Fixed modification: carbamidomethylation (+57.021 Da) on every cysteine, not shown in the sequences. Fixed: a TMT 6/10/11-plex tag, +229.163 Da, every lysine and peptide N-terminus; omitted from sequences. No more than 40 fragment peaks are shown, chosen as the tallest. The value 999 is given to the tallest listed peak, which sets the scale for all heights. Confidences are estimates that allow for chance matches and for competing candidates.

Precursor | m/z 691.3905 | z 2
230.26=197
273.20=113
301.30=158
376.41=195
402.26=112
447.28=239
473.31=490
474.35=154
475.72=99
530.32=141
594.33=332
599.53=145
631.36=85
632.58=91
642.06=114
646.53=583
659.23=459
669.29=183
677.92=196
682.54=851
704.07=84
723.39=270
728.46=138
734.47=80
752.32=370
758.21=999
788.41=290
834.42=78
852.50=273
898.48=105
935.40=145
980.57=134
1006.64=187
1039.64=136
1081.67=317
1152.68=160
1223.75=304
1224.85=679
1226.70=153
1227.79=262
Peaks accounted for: y1 +K at 376.41 | y2 +A at 447.28 | y3 +F at 594.33 | y4 +E at 723.39 | y5 +E at 852.50 | y6 +Q at 980.57 | y7 +T at 1081.67 | b1 +A at 301.30 | b2 +T at 402.26 | b3 +Q at 530.32 | b4 +E at 659.23 | b5 +E at 788.41 | b6 +F at 935.40 | b7 +A at 1006.64 | y5-H2O at 834.42 | a1 at 273.20 | a4 at 631.36 | p-H2O++ at 682.54
Ranking:
* ATQEEFAK [0.99]
PTMs: only the fixed ones | Formula: C56[13C]8H102N12[15N]2O19 | Monoisotopic mass: 1380.7655 Da | Precursor error: +0.7 ppm | Bonds covered: 7 of 7 | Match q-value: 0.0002 | From protein: Uncharacterized protein (PAPYR_7882, A0ABQ8UBU1) | Location: 197-204 | Protein's organism: Paratrimastix pyriformis | Observed mass: 1380.766 Da | Residues the ladder does not order: none

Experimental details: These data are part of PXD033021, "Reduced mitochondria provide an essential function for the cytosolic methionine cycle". Species of origin: Paratrimastix pyriformis. Sample conditions: material: cells; tmt channels: differential centrifugation subcellular fractions (LOPIT). Proteins were proteolysed with trypsin. Tandem mass spectra were obtained on Orbitrap Fusion by means of CID fragmentation. Fragment tolerance: 0.5 m/z.